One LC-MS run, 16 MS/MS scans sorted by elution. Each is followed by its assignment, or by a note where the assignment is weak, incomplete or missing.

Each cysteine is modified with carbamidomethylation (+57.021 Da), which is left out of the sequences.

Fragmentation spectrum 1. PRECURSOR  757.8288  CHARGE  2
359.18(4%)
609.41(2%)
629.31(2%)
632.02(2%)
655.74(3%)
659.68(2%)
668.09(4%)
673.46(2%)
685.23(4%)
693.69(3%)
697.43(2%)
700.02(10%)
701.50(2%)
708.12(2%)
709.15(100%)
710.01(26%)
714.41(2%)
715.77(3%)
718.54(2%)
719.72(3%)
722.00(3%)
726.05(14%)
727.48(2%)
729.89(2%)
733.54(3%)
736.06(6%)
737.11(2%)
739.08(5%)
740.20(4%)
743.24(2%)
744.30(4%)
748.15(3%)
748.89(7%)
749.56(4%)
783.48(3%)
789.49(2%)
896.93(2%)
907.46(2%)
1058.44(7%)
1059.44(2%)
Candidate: unidentified

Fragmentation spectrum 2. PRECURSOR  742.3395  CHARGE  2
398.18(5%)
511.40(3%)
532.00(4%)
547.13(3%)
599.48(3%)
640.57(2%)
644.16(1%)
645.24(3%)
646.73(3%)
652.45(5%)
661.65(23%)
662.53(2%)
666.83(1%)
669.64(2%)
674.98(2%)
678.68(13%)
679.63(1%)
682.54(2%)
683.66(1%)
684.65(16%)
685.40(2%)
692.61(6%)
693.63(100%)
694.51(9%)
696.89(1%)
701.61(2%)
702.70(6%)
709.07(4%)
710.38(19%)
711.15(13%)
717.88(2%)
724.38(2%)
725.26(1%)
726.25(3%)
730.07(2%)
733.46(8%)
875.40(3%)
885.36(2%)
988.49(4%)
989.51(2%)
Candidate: RAS(ph)TIEM(ox)PQQAR
P(correct): 50%
Alternative assignments: RAST(ph)IEM(ox)PQQAR (prob. 40%)
The peaks do not settle the modification site.
Protein match: Phospholamban (Pln, P61014) | Position in protein: 14-25
Peaks accounted for, taking the likeliest candidate: y5+ (599.48), y7+ (875.40), y8+ (988.49), b7+ (885.36), b4-H3PO4+ (398.18), b5-H3PO4+ (511.40), a6+ (710.38), parent-H3PO4++ (693.63), parent-H2O++ (733.46), y8+ isotope (989.51)

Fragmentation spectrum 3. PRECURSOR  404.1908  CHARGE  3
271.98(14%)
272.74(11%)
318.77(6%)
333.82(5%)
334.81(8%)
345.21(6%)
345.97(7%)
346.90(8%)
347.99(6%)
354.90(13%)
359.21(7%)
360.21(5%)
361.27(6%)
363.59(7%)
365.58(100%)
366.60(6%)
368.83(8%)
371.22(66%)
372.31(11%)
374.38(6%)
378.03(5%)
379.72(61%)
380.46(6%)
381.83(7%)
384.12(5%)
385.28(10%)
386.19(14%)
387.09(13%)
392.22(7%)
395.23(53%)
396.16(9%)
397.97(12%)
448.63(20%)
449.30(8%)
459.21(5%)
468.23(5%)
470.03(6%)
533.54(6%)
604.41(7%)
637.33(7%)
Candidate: RGSSAES(ph)ALPR
P(correct): 70%
Alternative assignments: RGSS(ph)AESALPR (prob. 10%); RGS(ph)SAESALPR (prob. 10%)
The peaks do not settle the modification site.
Protein match: Striated muscle-specific serine/threonine-protein kinase (Speg, Q62407) | Position in protein: 2017-2027
Peaks accounted for, taking the likeliest candidate: y2+ (271.98), y3+ (385.28), b5+ (459.21)

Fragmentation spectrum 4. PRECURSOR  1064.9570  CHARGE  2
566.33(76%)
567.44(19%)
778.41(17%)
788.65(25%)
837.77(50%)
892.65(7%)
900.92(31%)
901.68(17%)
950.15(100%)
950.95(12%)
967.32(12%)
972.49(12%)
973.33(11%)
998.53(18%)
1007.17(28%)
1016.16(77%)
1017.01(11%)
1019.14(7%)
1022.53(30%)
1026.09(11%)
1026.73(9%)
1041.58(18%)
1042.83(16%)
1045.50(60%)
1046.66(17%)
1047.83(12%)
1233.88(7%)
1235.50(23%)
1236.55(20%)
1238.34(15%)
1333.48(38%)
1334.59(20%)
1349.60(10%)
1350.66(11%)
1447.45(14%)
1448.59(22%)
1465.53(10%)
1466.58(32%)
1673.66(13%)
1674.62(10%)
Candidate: ETPQPEGGPPS(ph)PAGT(ph)PPQPK
P(correct): 99%
PTMs: phosphorylation on S11 and phosphorylation on T15 | Protein match: Junctophilin-2 (Jph2, Q9ET78) | Position in protein: 469-488 | Order not shown by the fragments: E1-T2, P3-Q4, P5-E6, P9-S11, P12-T15, P16-K20
Peaks accounted for: y5+ (566.33), y9+ (972.49), y12+ (1333.48), y14+ (1447.45), y16+ (1673.66), y16++ (837.77), y18++ (950.15), y10-H3PO4+ (1041.58), y12-H3PO4+ (1235.50), y14-H3PO4+ (1349.60), y18-H3PO4++ (900.92), b8-H2O+ (778.41), b15-H3PO4+ (1465.53), y15++ or y16-H3PO4++ (788.65), parent-H3PO4++ (1016.16), y5+ isotope (567.44), y12+ isotope (1334.59), y16+ isotope (1674.62)

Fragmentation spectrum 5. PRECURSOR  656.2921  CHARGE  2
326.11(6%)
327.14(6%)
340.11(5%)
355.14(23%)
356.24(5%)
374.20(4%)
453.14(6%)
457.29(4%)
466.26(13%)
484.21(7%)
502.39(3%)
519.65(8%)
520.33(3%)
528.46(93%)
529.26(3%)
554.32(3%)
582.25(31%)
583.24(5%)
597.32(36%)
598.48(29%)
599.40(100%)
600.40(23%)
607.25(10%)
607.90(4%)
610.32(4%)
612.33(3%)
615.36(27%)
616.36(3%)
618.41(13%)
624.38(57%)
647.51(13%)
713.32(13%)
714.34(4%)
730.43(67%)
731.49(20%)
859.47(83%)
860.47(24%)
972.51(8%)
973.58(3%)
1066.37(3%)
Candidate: AS(ph)TIEMPQQAR
P(correct): 75%
Alternative assignments: AST(ph)IEMPQQAR (prob. 25%)
The peaks do not settle the modification site.
Protein match: Phospholamban (Pln, P61014) | Position in protein: 15-25
Peaks accounted for, taking the likeliest candidate: y3+ (374.20), y4+ (502.39), y5+ (599.40), y6+ (730.43), y7+ (859.47), y8+ (972.51), b3+ (340.11), b4+ (453.14), b5+ (582.25), b6+ (713.32), b9+ (1066.37), y9-H2O++ (528.46), b4-H3PO4+ (355.14), b5-H3PO4+ (484.21), b6-H3PO4+ (615.36), a5+ (554.32), parent-H3PO4++ (607.25), parent-H2O++ (647.51), b5+ isotope (583.24), y5+ isotope (600.40), b6-H3PO4+ isotope (616.36), b6+ isotope (714.34), y6+ isotope (731.49), y7+ isotope (860.47), y8+ isotope (973.58)

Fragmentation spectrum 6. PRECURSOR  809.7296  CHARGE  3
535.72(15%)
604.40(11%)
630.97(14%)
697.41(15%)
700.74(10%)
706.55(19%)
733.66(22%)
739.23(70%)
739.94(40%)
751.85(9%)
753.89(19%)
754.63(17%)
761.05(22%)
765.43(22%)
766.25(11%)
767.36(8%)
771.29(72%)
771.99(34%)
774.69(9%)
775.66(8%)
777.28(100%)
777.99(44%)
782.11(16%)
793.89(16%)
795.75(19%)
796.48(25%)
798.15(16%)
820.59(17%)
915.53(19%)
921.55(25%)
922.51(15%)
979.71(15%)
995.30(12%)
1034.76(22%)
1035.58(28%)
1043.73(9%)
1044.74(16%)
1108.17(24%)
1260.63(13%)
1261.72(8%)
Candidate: LVKEESARSS(ph)PELTSESLTQR
P(correct): 55%
Alternative assignments: LVKEES(ph)ARSSPELTSESLTQR (prob. 20%); LVKEESARS(ph)SPELTSESLTQR (prob. 10%)
The peaks do not settle the modification site.
Protein match: Supervillin (Svil, Q8K4L3) | Position in protein: 291-311
Peaks accounted for, taking the likeliest candidate: y5+ (604.40), y6+ (733.66), y7+ (820.59), y8+ (921.55), y9+ (1034.76), y11+ (1260.63), y11++ (630.97), y17++ (979.71), y19++ (1108.17), y19+++ (739.23), b12++ (697.41), b13++ (753.89), y18-H3PO4++ (995.30), b10-H3PO4++ (535.72), b14-H2O++ (795.75), parent-H3PO4+++ (777.28), y8+ isotope (922.51), y11+ isotope (1261.72)

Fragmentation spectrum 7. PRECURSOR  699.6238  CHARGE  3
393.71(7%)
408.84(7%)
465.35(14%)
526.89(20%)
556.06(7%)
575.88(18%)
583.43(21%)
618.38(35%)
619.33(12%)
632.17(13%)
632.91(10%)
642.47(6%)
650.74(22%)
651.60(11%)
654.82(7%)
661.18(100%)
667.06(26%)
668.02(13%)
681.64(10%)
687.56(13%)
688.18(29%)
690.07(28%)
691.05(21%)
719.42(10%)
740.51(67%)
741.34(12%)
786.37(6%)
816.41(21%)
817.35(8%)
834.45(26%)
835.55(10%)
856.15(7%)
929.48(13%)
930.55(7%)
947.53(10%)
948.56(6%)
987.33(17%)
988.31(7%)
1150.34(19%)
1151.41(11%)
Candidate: RGSGS(ph)SEDMYLDTPTSASR
P(correct): 35%
Alternative assignments: RGS(ph)GSSEDMYLDTPTSASR (prob. 35%); RGSGSS(ph)EDMYLDTPTSASR (prob. 20%)
The peaks do not settle the modification site.
Protein match: Protein phosphatase 1 regulatory subunit 3A (Ppp1r3a, Q99MR9) | Position in protein: 46-64
Peaks accounted for, taking the likeliest candidate: y6+ (618.38), y7+ (719.42), y8+ (834.45), y9+ (947.53), y10++ (556.06), b9+ (987.33), b10+ (1150.34), b10++ (575.88), b11++ (632.17), b12++ (690.07), b13++ (740.51), y8-H2O+ (816.41), y9-H2O+ (929.48), y9-H2O++ (465.35), b10-H3PO4++ (526.89), b11-H3PO4++ (583.43), parent-H3PO4+++ (667.06), y6+ isotope (619.33), y8-H2O+ isotope (817.35), y8+ isotope (835.55), y9-H2O+ isotope (930.55), y9+ isotope (948.56), b9+ isotope (988.31), b10+ isotope (1151.41)

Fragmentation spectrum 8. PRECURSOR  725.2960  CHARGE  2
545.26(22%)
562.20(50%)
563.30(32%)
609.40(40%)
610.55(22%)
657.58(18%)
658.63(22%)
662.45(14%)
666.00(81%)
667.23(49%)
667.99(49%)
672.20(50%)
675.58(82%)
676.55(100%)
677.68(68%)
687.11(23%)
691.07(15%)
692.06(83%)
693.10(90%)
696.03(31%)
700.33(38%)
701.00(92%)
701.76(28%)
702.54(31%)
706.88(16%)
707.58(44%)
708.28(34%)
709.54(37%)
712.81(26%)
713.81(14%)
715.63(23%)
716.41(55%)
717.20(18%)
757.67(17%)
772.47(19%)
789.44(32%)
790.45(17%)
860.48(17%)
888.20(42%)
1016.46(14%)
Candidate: SSTS(ph)FANIQENAT
P(correct): 40%
Alternative assignments: SS(ph)TSFANIQENAT (prob. 25%); SST(ph)SFANIQENAT (prob. 15%); S(ph)STSFANIQENAT (prob. 10%)
The peaks do not settle the modification site.
Protein match: Osteopetrosis-associated transmembrane protein 1 (Ostm1, Q8BGT0) | Position in protein: 326-338
Peaks accounted for, taking the likeliest candidate: y5+ (562.20), y7+ (789.44), y8+ (860.48), b8+ (888.20), b9+ (1016.46), y5-NH3+ (545.26), parent-H3PO4++ (676.55), parent-H2O++ (716.41)

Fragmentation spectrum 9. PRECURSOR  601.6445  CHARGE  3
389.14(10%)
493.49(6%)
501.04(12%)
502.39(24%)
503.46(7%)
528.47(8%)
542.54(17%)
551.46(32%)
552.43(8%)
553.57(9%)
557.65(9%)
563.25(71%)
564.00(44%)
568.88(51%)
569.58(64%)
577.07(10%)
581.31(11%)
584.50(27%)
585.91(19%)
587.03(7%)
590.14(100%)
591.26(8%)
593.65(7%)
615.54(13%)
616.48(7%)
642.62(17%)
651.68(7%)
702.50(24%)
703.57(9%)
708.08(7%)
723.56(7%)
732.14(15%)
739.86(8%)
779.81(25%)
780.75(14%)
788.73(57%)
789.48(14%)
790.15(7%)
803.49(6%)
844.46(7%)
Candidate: VQLLHS(ph)QNTSLINQK
P(correct): 90%
Alternative assignments: VQLLHSQNT(ph)SLINQK (prob. 10%)
The peaks do not settle the modification site.
PTMs: phosphorylation on S6 | Order not shown by the fragments: V1-Q2, L4-N8, N13-K15
Peaks accounted for, taking the likeliest candidate: y3+ (389.14), y4+ (502.39), y5+ (615.54), y6+ (702.50), y12++ (732.14), y13++ (788.73), b8++ (501.04), b9++ (551.46), b11++ (651.68), b12++ (708.08), b9-H2O++ (542.54), b10-H2O++ (585.91), b11-H2O++ (642.62), y4+ isotope (503.46), y5+ isotope (616.48), y6+ isotope (703.57)

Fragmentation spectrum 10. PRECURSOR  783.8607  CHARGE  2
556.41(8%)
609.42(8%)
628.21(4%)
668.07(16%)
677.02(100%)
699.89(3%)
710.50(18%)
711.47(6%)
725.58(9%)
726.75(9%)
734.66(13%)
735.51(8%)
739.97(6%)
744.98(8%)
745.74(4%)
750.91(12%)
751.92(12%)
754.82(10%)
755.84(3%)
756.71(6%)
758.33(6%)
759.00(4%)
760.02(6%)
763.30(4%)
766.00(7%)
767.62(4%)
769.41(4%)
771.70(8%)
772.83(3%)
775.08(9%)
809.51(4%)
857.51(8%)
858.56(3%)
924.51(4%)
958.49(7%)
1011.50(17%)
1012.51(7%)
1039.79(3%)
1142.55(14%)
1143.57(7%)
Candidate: VDPIMSDVTPTS(ph)PK
P(correct): 85%
Alternative assignments: VDPIMSDVTPT(ph)SPK (prob. 10%)
The peaks do not settle the modification site.
PTMs: phosphorylation on S12 | Protein match: Nascent polypeptide-associated complex subunit alpha, muscle-specific form (Naca, P70670) | Position in protein: 811-824 | Order not shown by the fragments: P3-I4, P10-K14
Peaks accounted for, taking the likeliest candidate: y5+ (609.42), y6+ (710.50), y7+ (809.51), y8+ (924.51), y9+ (1011.50), y10+ (1142.55), y12++ (677.02), y13++ (734.66), b5+ (556.41), b7+ (758.33), b8+ (857.51), b9+ (958.49), y12-H2O++ (668.07), y13-H2O++ (725.58), parent-H2O++ (775.08), b8+ isotope (858.56), y9+ isotope (1012.51), y10+ isotope (1143.57)

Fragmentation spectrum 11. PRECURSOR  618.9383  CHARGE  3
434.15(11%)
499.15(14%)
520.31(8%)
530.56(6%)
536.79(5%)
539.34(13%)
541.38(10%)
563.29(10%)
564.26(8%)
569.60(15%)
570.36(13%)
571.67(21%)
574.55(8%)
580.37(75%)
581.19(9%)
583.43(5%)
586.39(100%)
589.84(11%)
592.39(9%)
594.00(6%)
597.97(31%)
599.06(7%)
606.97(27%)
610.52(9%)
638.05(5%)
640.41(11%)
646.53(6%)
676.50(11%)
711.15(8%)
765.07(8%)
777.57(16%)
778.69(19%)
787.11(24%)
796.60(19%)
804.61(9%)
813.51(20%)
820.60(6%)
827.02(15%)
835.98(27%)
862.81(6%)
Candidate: unassigned

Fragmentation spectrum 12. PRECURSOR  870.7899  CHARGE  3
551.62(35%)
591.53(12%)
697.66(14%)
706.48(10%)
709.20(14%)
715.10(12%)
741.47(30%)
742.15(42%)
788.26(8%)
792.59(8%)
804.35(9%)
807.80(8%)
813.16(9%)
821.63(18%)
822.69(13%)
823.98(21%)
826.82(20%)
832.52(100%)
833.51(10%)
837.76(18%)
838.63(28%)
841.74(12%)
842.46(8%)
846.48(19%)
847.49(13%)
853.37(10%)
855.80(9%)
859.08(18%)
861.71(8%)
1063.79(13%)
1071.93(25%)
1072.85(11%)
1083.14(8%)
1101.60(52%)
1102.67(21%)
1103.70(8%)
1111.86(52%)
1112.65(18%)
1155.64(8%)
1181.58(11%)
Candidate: AETS(ph)PPPVAAKPVALPGSQGTSLNLK
P(correct): 80%
Alternative assignments: AET(ph)SPPPVAAKPVALPGSQGTSLNLK (prob. 5%)
The peaks do not settle the modification site.
Protein match: Cordon-bleu protein-like 1 (Cobll1, Q3UMF0) | Position in protein: 1089-1114
Peaks accounted for, taking the likeliest candidate: y11+ (1101.60), y11++ (551.62), y15++ (741.47), y22++ (1071.93), y22+++ (715.10), y8-H2O+ (842.46), b15-H3PO4++ (706.48), y24+++ or b16++ (804.35), b17++ or b9-H3PO4+ (832.52), y11+ isotope (1102.67)

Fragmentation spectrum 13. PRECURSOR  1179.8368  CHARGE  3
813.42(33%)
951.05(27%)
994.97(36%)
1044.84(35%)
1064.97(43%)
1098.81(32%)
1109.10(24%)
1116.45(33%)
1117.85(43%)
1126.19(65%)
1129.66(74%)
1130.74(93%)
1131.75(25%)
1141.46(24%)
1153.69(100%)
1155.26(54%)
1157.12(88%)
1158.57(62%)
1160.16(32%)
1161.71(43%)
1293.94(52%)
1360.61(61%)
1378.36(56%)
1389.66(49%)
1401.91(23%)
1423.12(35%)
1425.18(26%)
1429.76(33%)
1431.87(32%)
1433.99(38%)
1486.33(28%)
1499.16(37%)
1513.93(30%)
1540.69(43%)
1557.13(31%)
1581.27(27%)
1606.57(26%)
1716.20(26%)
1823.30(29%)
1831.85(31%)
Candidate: unidentified

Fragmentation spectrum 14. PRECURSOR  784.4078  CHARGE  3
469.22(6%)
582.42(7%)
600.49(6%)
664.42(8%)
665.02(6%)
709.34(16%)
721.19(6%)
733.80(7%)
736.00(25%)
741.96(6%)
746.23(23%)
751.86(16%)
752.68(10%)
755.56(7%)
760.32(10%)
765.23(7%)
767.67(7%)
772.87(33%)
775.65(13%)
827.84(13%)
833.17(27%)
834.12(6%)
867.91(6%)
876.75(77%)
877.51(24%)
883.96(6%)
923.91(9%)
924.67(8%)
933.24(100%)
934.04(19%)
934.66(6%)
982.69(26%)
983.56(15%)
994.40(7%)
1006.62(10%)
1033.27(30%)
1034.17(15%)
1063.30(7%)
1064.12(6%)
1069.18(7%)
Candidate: AGSATVLSGS(ph)IAGLEGGSQLALRR
P(correct): 75%
Alternative assignments: AGSATVLS(ph)GSIAGLEGGSQLALRR (prob. 10%); AGSATVLSGSIAGLEGGS(ph)QLALRR (prob. 5%)
The peaks do not settle the modification site.
Protein match: Unconventional myosin-XVIIIa (Myo18a, Q9JMH9) | Position in protein: 974-997
Peaks accounted for, taking the likeliest candidate: y13++ (664.42), y14++ (721.19), y16++ (833.17), y17++ (876.75), y18++ (933.24), y19++ (982.69), y20++ (1033.27), y18-H3PO4++ (883.96), y22-H3PO4++ (1063.30), b6-H2O+ (469.22), b7-H2O+ (582.42), parent-H3PO4+++ (751.86)

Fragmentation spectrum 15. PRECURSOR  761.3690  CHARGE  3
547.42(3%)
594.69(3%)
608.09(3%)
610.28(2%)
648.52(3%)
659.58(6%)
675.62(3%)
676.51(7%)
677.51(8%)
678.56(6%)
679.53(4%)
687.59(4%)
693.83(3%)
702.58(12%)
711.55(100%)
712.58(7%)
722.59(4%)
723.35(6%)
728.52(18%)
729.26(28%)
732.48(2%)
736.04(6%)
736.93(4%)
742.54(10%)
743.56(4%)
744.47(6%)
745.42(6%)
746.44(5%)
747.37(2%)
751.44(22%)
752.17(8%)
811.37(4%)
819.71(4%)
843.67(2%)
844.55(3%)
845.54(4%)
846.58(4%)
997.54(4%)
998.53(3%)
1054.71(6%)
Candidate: LHIIDVQLS(ph)DAGEYTCVLR
P(correct): 99%
PTMs: phosphorylation on S9 | Protein match: Titin (Ttn, A2ASS6) | Position in protein: 12964-12982 | Order not shown by the fragments: L1-Q7, L8-A11, G12-E13, C16-R19
Peaks accounted for: y4+ (547.42), y5+ (648.52), y6+ (811.37), y8+ (997.54), y12++ (732.48), b13-H3PO4++ (687.59), y8+ isotope (998.53)

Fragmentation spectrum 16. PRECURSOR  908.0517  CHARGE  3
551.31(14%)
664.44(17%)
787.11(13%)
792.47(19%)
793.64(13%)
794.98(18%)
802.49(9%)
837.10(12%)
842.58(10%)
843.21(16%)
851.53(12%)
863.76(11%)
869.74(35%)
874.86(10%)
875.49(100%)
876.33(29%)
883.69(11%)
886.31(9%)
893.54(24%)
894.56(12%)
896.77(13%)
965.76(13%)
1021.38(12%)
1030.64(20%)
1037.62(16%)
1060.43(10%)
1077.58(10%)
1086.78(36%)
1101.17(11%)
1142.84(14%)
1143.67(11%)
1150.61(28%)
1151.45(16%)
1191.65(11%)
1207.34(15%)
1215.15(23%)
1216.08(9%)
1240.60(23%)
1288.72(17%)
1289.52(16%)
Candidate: RIEGGS(ph)S(ph)NVFSMFEQTQIQEFK
P(correct): 55%
Alternative assignments: RIEGGS(ph)SNVFS(ph)MFEQTQIQEFK (prob. 15%); RIEGGSS(ph)NVFS(ph)MFEQTQIQEFK (prob. 15%)
The peaks do not settle the modification site.
Peaks accounted for, taking the likeliest candidate: y4+ (551.31), y5+ (664.44), y6+ (792.47), y7+ (893.54), y9+ (1150.61), b9+ (1060.43), b10+ (1207.34), b13++ (787.11), b14++ (851.53), b18++ (1086.78), b20++ (1215.15), b21++ (1288.72), b14-H3PO4++ (802.49), b14-H2O++ (842.58), b18-H3PO4++ (1037.62), b18-H2O++ (1077.58), parent-H3PO4+++ (875.49), y7+ isotope (894.56), y9+ isotope (1151.45)

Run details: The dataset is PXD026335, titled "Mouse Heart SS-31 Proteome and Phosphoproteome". The biological material was derived from Mus musculus. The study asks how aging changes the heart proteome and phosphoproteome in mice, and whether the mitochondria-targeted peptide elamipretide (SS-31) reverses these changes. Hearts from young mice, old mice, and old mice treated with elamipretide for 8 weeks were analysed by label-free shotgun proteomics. Hearts ground in liquid nitrogen, lysed in 8 M urea, reduced, alkylated and trypsin-digested, then desalted on tC18. Phosphopeptides enriched by Fe-IMAC; nanoLC C18 90 min gradient on an Orbitrap Velos, top-20 CID data-dependent acquisition. Sample conditions: material: heart; extract: phosphopeptide enrichment (Fe-IMAC); method: LTQ Orbitrap Velos, CID ion trap MS/MS. Cleavage enzyme: trypsin. These are CID spectra. MS2 resolution: low (0.5 m/z tolerance).